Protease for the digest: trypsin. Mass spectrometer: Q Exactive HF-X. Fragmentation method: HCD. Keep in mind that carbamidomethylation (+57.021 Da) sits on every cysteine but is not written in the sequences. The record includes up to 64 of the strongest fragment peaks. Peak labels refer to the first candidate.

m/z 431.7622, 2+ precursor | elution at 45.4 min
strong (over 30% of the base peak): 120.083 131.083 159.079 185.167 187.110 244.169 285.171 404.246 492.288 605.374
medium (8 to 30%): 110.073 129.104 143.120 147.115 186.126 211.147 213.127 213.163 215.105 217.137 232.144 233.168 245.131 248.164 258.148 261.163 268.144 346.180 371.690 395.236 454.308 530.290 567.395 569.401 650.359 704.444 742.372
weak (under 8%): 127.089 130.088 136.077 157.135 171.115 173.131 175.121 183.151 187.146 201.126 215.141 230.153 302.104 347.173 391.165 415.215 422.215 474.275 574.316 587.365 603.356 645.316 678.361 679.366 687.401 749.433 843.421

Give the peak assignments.
y1 +K at 147.12, y2 +T at 248.16, y3 +F at 395.24, y4 +P at 492.29, y5 +L at 605.37, y6 +V at 704.44, b2 +SA at 159.08, b3 +V at 258.15, y1-H2O at 129.10, y1-NH3 at 130.09, y4-H2O at 474.28, y5-H2O at 587.37, a2 at 131.08, a3 at 230.15, int. AV-CO at 143.12, int. AV at 171.12, int. LP-CO at 183.15, int. VL-CO at 185.17, int. LP at 211.15, int. VL at 213.16, int. PF-CO at 217.14, int. PF at 245.13, int. PFT at 346.18, F immonium at 120.08

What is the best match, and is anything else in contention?
1. SAVLPFTK (99%)

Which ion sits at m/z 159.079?
You are looking at b2 at m/z 159.079, which corresponds to the first 2 residues (SA), charge 1+.